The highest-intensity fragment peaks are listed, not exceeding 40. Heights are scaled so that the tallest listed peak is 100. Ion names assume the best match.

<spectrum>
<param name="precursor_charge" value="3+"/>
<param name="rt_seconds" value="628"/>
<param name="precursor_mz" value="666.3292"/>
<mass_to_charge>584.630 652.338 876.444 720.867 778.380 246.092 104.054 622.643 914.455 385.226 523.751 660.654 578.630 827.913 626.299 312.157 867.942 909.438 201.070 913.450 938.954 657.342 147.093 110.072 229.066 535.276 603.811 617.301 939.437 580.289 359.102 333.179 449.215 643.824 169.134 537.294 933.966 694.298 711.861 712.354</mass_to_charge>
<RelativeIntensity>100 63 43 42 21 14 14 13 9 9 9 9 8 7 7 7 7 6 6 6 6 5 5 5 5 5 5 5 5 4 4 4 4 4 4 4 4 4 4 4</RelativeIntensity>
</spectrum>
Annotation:
y7²⁺ 385.226
y11²⁺ 535.276
y12²⁺ 603.811
y13²⁺ 652.338
y14²⁺ 720.867
y15²⁺ 778.380
y16²⁺ 827.913
y17²⁺ 876.444
y17³⁺ 584.630
y18³⁺ 622.643
b2 246.092
b6 694.298
y13-NH3²⁺ 643.824
y14-H2O²⁺ 711.861
y14-NH3²⁺ 712.354
b2-NH3 229.066
precursor-NH3³⁺ 660.654
int(PVD) 312.157
int(PVDH) 449.215
imm(M) 104.054
imm(H) 110.072
Proposed peptides:
1. MNPVDHPHGGGEGRNPIGR | probable
Chemical formula: C82H129N31O26S | Error: +10.6 ppm | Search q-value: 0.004 | From protein: Large ribosomal subunit protein uL2 (rplB, A0A8S0WLR4) | Protein's organism: Acididesulfobacillus acetoxydans

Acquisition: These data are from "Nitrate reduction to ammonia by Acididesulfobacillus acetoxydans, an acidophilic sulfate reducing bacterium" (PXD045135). Biological source: Acididesulfobacillus acetoxydans. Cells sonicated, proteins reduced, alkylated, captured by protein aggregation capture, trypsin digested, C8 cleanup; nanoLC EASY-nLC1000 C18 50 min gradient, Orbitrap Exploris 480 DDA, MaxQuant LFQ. Recorded for this sample: strain: DSM 29876; material: cells; medium: anoxic basal medium with glycerol and yeast extract; time: mid-exponential phase; treatment: sulfate as electron acceptor (20 mM sulfate). Peptides were produced with trypsin as the protease. Setup: Orbitrap Exploris 480, HCD.